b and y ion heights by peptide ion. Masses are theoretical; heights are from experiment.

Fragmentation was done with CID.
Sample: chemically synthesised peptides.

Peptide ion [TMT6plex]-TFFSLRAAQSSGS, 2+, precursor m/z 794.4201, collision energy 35
- Peak: 331.22, Intensity: 21 b1
- Peak: 337.14, Intensity: 2 y4
- Peak: 465.19, Intensity: 2 y5
- Peak: 478.29, Intensity: 25 b2
- Peak: 482.25, Intensity: 2 y10²⁺
- Peak: 491.29, Intensity: 23 b6²⁺
- Peak: 526.81, Intensity: 5 b7²⁺
- Peak: 536.23, Intensity: 1 y6
- Peak: 562.33, Intensity: 9 b8²⁺
- Peak: 607.27, Intensity: 2 y7
- Peak: 625.35, Intensity: 29 b3
- Peak: 626.36, Intensity: 59 b9²⁺
- Peak: 629.31, Intensity: 1 y12²⁺
- Peak: 669.87, Intensity: 32 b10²⁺
- Peak: 712.39, Intensity: 29 b4
- Peak: 713.39, Intensity: 58 b11²⁺
- Peak: 741.90, Intensity: 100 b12²⁺
- Peak: 763.37, Intensity: 46 y8
- Peak: 825.47, Intensity: 21 b5
- Peak: 876.45, Intensity: 15 y9
- Peak: 963.49, Intensity: 44 y10
- Peak: 981.57, Intensity: 14 b6
- Peak: 1052.61, Intensity: 6 b7
- Peak: 1110.55, Intensity: 44 y11
- Peak: 1123.65, Intensity: 13 b8
- Peak: 1251.70, Intensity: 13 b9
- Peak: 1257.62, Intensity: 55 y12
- Peak: 1338.74, Intensity: 3 b10

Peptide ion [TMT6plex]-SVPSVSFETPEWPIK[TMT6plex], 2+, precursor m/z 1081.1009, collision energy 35
- Peak: 317.20, Intensity: 11 b1
- Peak: 376.28, Intensity: 31 y1
- Peak: 416.27, Intensity: 40 b2
- Peak: 489.36, Intensity: 4 y2
- Peak: 513.32, Intensity: 2 b3
- Peak: 586.41, Intensity: 90 y3
- Peak: 600.36, Intensity: 12 b4
- Peak: 614.84, Intensity: 1 y8²⁺
- Peak: 699.42, Intensity: 29 b5
- Peak: 772.49, Intensity: 61 y4
- Peak: 786.46, Intensity: 17 b6
- Peak: 873.47, Intensity: 5 y13²⁺
- Peak: 901.53, Intensity: 6 y5
- Peak: 923.00, Intensity: 2 y14²⁺
- Peak: 933.52, Intensity: 11 b7
- Peak: 998.59, Intensity: 100 y6
- Peak: 1062.57, Intensity: 47 b8
- Peak: 1099.63, Intensity: 37 y7
- Peak: 1163.61, Intensity: 68 b9
- Peak: 1228.68, Intensity: 17 y8
- Peak: 1260.67, Intensity: 1 b10
- Peak: 1375.75, Intensity: 16 y9
- Peak: 1389.71, Intensity: 43 b11
- Peak: 1462.78, Intensity: 34 y10
- Peak: 1561.85, Intensity: 4 y11
- Peak: 1575.79, Intensity: 28 b12
- Peak: 1648.88, Intensity: 2 y12
- Peak: 1745.93, Intensity: 63 y13
- Peak: 1785.93, Intensity: 9 b14
- Peak: 1845.00, Intensity: 3 y14

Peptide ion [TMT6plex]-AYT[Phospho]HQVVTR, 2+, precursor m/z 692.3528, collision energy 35
- Peak: 276.17, Intensity: 3 y2
- Peak: 301.21, Intensity: 7 b1
- Peak: 375.24, Intensity: 7 y3
- Peak: 455.70, Intensity: 1 b5²⁺
- Peak: 464.27, Intensity: 10 b2
- Peak: 474.30, Intensity: 16 y4
- Peak: 554.77, Intensity: 2 b7²⁺
- Peak: 602.36, Intensity: 11 y5
- Peak: 605.30, Intensity: 1 b8²⁺
- Peak: 739.42, Intensity: 100 y6
- Peak: 782.34, Intensity: 2 b4
- Peak: 910.40, Intensity: 12 b5
- Peak: 920.43, Intensity: 2 y7
- Peak: 1009.47, Intensity: 9 b6
- Peak: 1083.50, Intensity: 3 y8
- Peak: 1108.54, Intensity: 6 b7
- Peak: 1209.59, Intensity: 1 b8

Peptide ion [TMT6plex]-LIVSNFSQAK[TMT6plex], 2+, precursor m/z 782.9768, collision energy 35
- Peak: 343.25, Intensity: 60 b1
- Peak: 376.28, Intensity: 28 y1
- Peak: 447.31, Intensity: 24 y2
- Peak: 456.34, Intensity: 74 b2
- Peak: 555.41, Intensity: 53 b3
- Peak: 575.37, Intensity: 13 y3
- Peak: 642.44, Intensity: 22 b4
- Peak: 662.40, Intensity: 38 y4
- Peak: 756.48, Intensity: 23 b5
- Peak: 809.47, Intensity: 23 y5
- Peak: 903.55, Intensity: 24 b6
- Peak: 923.51, Intensity: 30 y6
- Peak: 990.58, Intensity: 14 b7
- Peak: 1010.55, Intensity: 100 y7
- Peak: 1109.62, Intensity: 89 y8
- Peak: 1118.64, Intensity: 16 b8
- Peak: 1189.68, Intensity: 21 b9
- Peak: 1222.70, Intensity: 62 y9

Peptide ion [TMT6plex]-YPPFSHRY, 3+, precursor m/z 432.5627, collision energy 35
- Peak: 182.08, Intensity: 4 y1
- Peak: 238.12, Intensity: 9 y3²⁺
- Peak: 281.64, Intensity: 25 y4²⁺
- Peak: 338.18, Intensity: 10 y2
- Peak: 355.17, Intensity: 1 y5²⁺
- Peak: 393.23, Intensity: 82 b1
- Peak: 403.70, Intensity: 3 y6²⁺
- Peak: 452.23, Intensity: 6 y7²⁺
- Peak: 475.24, Intensity: 28 y3
- Peak: 479.75, Intensity: 3 b6²⁺
- Peak: 490.29, Intensity: 34 b2
- Peak: 557.80, Intensity: 6 b7²⁺
- Peak: 562.27, Intensity: 100 y4
- Peak: 709.34, Intensity: 22 y5
- Peak: 734.41, Intensity: 15 b4
- Peak: 806.39, Intensity: 6 y6
- Peak: 821.44, Intensity: 3 b5

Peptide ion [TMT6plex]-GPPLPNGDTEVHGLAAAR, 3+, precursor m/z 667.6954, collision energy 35
- Peak: 246.16, Intensity: 1 y2
- Peak: 287.19, Intensity: 4 b1
- Peak: 317.19, Intensity: 4 y3
- Peak: 348.20, Intensity: 27 y7²⁺
- Peak: 384.24, Intensity: 12 b2
- Peak: 388.23, Intensity: 10 y4
- Peak: 397.74, Intensity: 7 y8²⁺
- Peak: 462.26, Intensity: 2 y9²⁺
- Peak: 501.31, Intensity: 9 y5
- Peak: 512.78, Intensity: 16 y10²⁺
- Peak: 558.34, Intensity: 64 y6
- Peak: 570.29, Intensity: 2 y11²⁺
- Peak: 594.38, Intensity: 100 b4
- Peak: 598.80, Intensity: 5 y12²⁺
- Peak: 691.43, Intensity: 2 b5
- Peak: 695.39, Intensity: 68 y7
- Peak: 704.35, Intensity: 47 y14²⁺
- Peak: 722.38, Intensity: 27 b12²⁺
- Peak: 750.89, Intensity: 16 b13²⁺
- Peak: 794.46, Intensity: 23 y8
- Peak: 805.48, Intensity: 8 b6
- Peak: 807.43, Intensity: 13 b14²⁺
- Peak: 809.42, Intensity: 2 y16²⁺
- Peak: 842.95, Intensity: 7 b15²⁺
- Peak: 857.95, Intensity: 13 y17²⁺
- Peak: 862.50, Intensity: 4 b7
- Peak: 878.46, Intensity: 8 b16²⁺
- Peak: 913.98, Intensity: 8 b17²⁺
- Peak: 923.51, Intensity: 15 y9
- Peak: 977.53, Intensity: 21 b8
- Peak: 1024.55, Intensity: 6 y10
- Peak: 1078.57, Intensity: 2 b9
- Peak: 1139.58, Intensity: 2 y11
- Peak: 1196.60, Intensity: 3 y12
- Peak: 1207.62, Intensity: 10 b10
- Peak: 1306.68, Intensity: 12 b11
- Peak: 1310.64, Intensity: 2 y13
- Peak: 1407.70, Intensity: 2 y14

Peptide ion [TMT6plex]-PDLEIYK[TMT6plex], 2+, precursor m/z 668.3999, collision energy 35
- Peak: 376.28, Intensity: 17 y1
- Peak: 442.25, Intensity: 100 b2
- Peak: 539.34, Intensity: 35 y2
- Peak: 555.33, Intensity: 16 b3
- Peak: 652.42, Intensity: 36 y3
- Peak: 684.38, Intensity: 38 b4
- Peak: 781.47, Intensity: 26 y4
- Peak: 797.46, Intensity: 24 b5
- Peak: 894.55, Intensity: 94 y5
- Peak: 960.52, Intensity: 13 b6
- Peak: 1009.58, Intensity: 6 y6

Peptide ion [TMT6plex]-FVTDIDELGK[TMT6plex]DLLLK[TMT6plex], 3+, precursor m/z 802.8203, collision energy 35
- Peak: 376.28, Intensity: 30 y1
- Peak: 377.24, Intensity: 24 b1
- Peak: 476.31, Intensity: 16 b2
- Peak: 489.36, Intensity: 26 y2
- Peak: 577.35, Intensity: 8 b3
- Peak: 594.41, Intensity: 11 y6²⁺
- Peak: 602.44, Intensity: 20 y3
- Peak: 622.92, Intensity: 19 y7²⁺
- Peak: 679.46, Intensity: 31 y8²⁺
- Peak: 692.38, Intensity: 71 b4
- Peak: 715.53, Intensity: 64 y4
- Peak: 743.98, Intensity: 78 y9²⁺
- Peak: 788.95, Intensity: 17 b10²⁺
- Peak: 805.47, Intensity: 4 b5
- Peak: 830.55, Intensity: 16 y5
- Peak: 846.47, Intensity: 77 b11²⁺
- Peak: 858.04, Intensity: 100 y11²⁺
- Peak: 903.01, Intensity: 34 b12²⁺
- Peak: 915.55, Intensity: 9 y12²⁺
- Peak: 920.49, Intensity: 61 b6
- Peak: 959.55, Intensity: 31 b13²⁺
- Peak: 966.08, Intensity: 43 y13²⁺
- Peak: 1016.09, Intensity: 61 b14²⁺
- Peak: 1049.54, Intensity: 22 b7
- Peak: 1162.62, Intensity: 9 b8
- Peak: 1219.64, Intensity: 3 b9
- Peak: 1244.83, Intensity: 6 y7
- Peak: 1357.92, Intensity: 2 y8
- Peak: 1486.96, Intensity: 2 y9
- Peak: 1601.99, Intensity: 2 y10
- Peak: 1691.93, Intensity: 1 b11

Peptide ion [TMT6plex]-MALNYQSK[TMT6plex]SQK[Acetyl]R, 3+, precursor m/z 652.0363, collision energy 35
- Peak: 345.22, Intensity: 5 y2
- Peak: 361.21, Intensity: 21 b1
- Peak: 432.25, Intensity: 30 b2
- Peak: 459.29, Intensity: 7 y5²⁺
- Peak: 473.28, Intensity: 7 y3
- Peak: 502.81, Intensity: 12 y6²⁺
- Peak: 545.33, Intensity: 37 b3
- Peak: 560.32, Intensity: 15 y4
- Peak: 566.84, Intensity: 12 y7²⁺
- Peak: 659.37, Intensity: 39 b4
- Peak: 697.90, Intensity: 32 b8²⁺
- Peak: 705.39, Intensity: 33 y9²⁺
- Peak: 741.41, Intensity: 24 b9²⁺
- Peak: 761.93, Intensity: 38 y10²⁺
- Peak: 797.45, Intensity: 93 y11²⁺
- Peak: 805.44, Intensity: 58 b10²⁺
- Peak: 822.44, Intensity: 17 b5
- Peak: 890.49, Intensity: 100 b11²⁺
- Peak: 917.57, Intensity: 4 y5
- Peak: 950.50, Intensity: 11 b6
- Peak: 1004.60, Intensity: 12 y6
- Peak: 1037.53, Intensity: 2 b7
- Peak: 1132.66, Intensity: 2 y7
- Peak: 1295.73, Intensity: 2 y8
- Peak: 1409.77, Intensity: 1 y9

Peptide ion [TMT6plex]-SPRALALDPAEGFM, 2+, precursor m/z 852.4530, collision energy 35
- Peak: 297.13, Intensity: 1 y2
- Peak: 317.20, Intensity: 2 b1
- Peak: 469.80, Intensity: 3 b7²⁺
- Peak: 483.19, Intensity: 2 y4
- Peak: 527.32, Intensity: 100 b8²⁺
- Peak: 570.36, Intensity: 1 b3
- Peak: 575.84, Intensity: 2 b9²⁺
- Peak: 611.36, Intensity: 5 b10²⁺
- Peak: 651.28, Intensity: 42 y6
- Peak: 675.88, Intensity: 24 b11²⁺
- Peak: 704.39, Intensity: 22 b12²⁺
- Peak: 754.48, Intensity: 3 b5
- Peak: 766.31, Intensity: 2 y7
- Peak: 777.93, Intensity: 18 b13²⁺
- Peak: 825.51, Intensity: 4 b6
- Peak: 938.60, Intensity: 7 b7
- Peak: 1053.63, Intensity: 96 b8
- Peak: 1221.72, Intensity: 2 b10
- Peak: 1350.76, Intensity: 2 b11
- Peak: 1387.70, Intensity: 3 y13
- Peak: 1407.78, Intensity: 2 b12

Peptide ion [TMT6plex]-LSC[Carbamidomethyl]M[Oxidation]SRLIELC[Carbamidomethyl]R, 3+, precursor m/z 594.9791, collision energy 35
- Peak: 448.23, Intensity: 50 y3
- Peak: 577.28, Intensity: 100 y4
- Peak: 668.35, Intensity: 75 b9²⁺
- Peak: 724.89, Intensity: 25 b10²⁺
- Peak: 804.91, Intensity: 25 b11²⁺

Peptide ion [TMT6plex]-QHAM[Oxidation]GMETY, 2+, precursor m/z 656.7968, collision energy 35
- Peak: 283.13, Intensity: 5 y2
- Peak: 357.18, Intensity: 8 b4²⁺
- Peak: 358.23, Intensity: 6 b1
- Peak: 385.69, Intensity: 26 b5²⁺
- Peak: 412.17, Intensity: 2 y3
- Peak: 451.21, Intensity: 21 b6²⁺
- Peak: 495.29, Intensity: 17 b2
- Peak: 515.74, Intensity: 99 b7²⁺
- Peak: 543.21, Intensity: 5 y4
- Peak: 566.32, Intensity: 100 b3
- Peak: 600.23, Intensity: 2 y5
- Peak: 713.36, Intensity: 13 b4
- Peak: 747.27, Intensity: 5 y6
- Peak: 770.38, Intensity: 4 b5
- Peak: 818.31, Intensity: 6 y7
- Peak: 901.42, Intensity: 17 b6
- Peak: 955.36, Intensity: 2 y8
- Peak: 1030.46, Intensity: 9 b7

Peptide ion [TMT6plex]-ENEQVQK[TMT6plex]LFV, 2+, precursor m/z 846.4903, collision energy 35
- Peak: 359.21, Intensity: 6 b1
- Peak: 473.26, Intensity: 4 b2
- Peak: 602.30, Intensity: 13 b3
- Peak: 657.87, Intensity: 83 b7²⁺
- Peak: 714.42, Intensity: 100 b8²⁺
- Peak: 730.36, Intensity: 12 b4
- Peak: 735.50, Intensity: 10 y4
- Peak: 787.95, Intensity: 99 b9²⁺
- Peak: 829.43, Intensity: 18 b5
- Peak: 863.56, Intensity: 11 y5
- Peak: 957.48, Intensity: 10 b6
- Peak: 962.62, Intensity: 7 y6
- Peak: 1090.68, Intensity: 12 y7
- Peak: 1219.72, Intensity: 4 y8
- Peak: 1333.77, Intensity: 9 y9

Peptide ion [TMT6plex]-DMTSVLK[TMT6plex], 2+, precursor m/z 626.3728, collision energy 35
- Peak: 345.20, Intensity: 77 b1
- Peak: 376.28, Intensity: 14 y1
- Peak: 476.24, Intensity: 5 b2
- Peak: 489.36, Intensity: 9 y2
- Peak: 577.29, Intensity: 4 b3
- Peak: 588.43, Intensity: 4 y3
- Peak: 664.32, Intensity: 3 b4
- Peak: 675.46, Intensity: 5 y4
- Peak: 763.39, Intensity: 6 b5
- Peak: 776.51, Intensity: 8 y5
- Peak: 876.47, Intensity: 8 b6
- Peak: 907.55, Intensity: 100 y6